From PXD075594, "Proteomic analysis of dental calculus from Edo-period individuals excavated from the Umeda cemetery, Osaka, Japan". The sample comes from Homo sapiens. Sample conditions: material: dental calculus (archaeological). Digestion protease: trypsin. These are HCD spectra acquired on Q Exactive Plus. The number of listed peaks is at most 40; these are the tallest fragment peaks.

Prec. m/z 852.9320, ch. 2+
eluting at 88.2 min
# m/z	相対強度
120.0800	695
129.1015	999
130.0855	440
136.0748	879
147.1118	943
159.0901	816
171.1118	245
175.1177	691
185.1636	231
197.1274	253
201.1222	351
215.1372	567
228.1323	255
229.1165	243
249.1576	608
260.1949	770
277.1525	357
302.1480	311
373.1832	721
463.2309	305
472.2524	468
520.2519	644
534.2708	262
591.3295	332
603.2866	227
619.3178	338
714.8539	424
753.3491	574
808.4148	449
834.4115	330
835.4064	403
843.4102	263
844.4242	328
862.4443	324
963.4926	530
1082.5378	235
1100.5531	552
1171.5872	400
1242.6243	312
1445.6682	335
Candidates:
  YLWAAHTSTLADN(+0.98)IK: 98%
Elemental formula: C78H117N19O24
Mass error: -1.4 ppm
Cleavages seen: 8 of 14
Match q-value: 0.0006
Taxon: Homo sapiens
Observed mass: 1703.849 Da
Order not shown by the fragments: Y1-L2, S8-N13
Fragment annotation: 129.1015 = y1-H2O | 130.0855 = y1-NH3 | 136.0748 = immonium Y | 147.1118 = y1 | 159.0901 = immonium W | 197.1274 = internal-TL-H2O | 201.1222 = internal-N(+0.98)I-CO | 215.1372 = internal-TL | 229.1165 = internal-N(+0.98)I | 249.1576 = a2 | 260.1949 = y2 | 277.1525 = b2 | 463.2309 = b3 | 534.2708 = b4 | 714.8539 = y13++ | 843.4102 = b7 | 862.4443 = y8 | 963.4926 = y9 | 1082.5378 = y10-H2O | 1100.5531 = y10 | 1171.5872 = y11 | 1242.6243 = y12 | 1445.6682 = b13